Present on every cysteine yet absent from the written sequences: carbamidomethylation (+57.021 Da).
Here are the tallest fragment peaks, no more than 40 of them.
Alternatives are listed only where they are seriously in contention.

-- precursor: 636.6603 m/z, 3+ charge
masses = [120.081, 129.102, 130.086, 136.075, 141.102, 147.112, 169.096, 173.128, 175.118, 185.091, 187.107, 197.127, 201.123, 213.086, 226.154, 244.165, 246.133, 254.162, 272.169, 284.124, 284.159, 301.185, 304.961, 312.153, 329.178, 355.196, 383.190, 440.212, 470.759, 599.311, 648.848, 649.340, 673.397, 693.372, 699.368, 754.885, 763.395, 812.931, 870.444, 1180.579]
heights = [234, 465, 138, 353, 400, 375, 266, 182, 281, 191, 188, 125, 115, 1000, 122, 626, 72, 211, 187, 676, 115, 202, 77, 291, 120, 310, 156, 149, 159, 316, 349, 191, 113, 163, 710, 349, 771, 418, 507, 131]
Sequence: APDVQTVAGEVMGPQRPR
Match confidence: confident
Not ruled out: none in contention
Modifications: none; Chemical formula: C80H134N26O26S; Precursor mass error: -4.8 ppm; Share of listed intensity explained: 70%; Cleavages seen: 9 of 17; Measured neutral mass: 1906.959 Da
Annotated peaks:
141.102  a2
169.096  b2
173.128  internal TV-28
175.118  y1
185.091  internal PD-28
201.123  internal TV
213.086  internal PD
254.162  y2-18
272.169  y2
284.124  b3
312.153  internal PDV
329.178  internal VQT
355.196  a4
383.190  b4
440.212  internal PDVQ
470.759  y8^2
599.311  y11^2
648.848  y12^2
693.372  y6-17
699.368  y13^2
754.885  y14-17^2
763.395  y14^2
812.931  y15^2
870.444  y16^2

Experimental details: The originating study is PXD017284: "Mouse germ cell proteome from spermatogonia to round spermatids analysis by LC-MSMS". organism=Mus musculus. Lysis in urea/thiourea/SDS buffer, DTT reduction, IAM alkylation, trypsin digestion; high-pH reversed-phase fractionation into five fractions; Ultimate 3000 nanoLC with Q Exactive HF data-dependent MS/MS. Sample conditions: material: male germ cells; fraction: fraction 3. The proteins were cleaved with trypsin. Fragmentation was carried out by HCD, with Q Exactive HF as the instrument.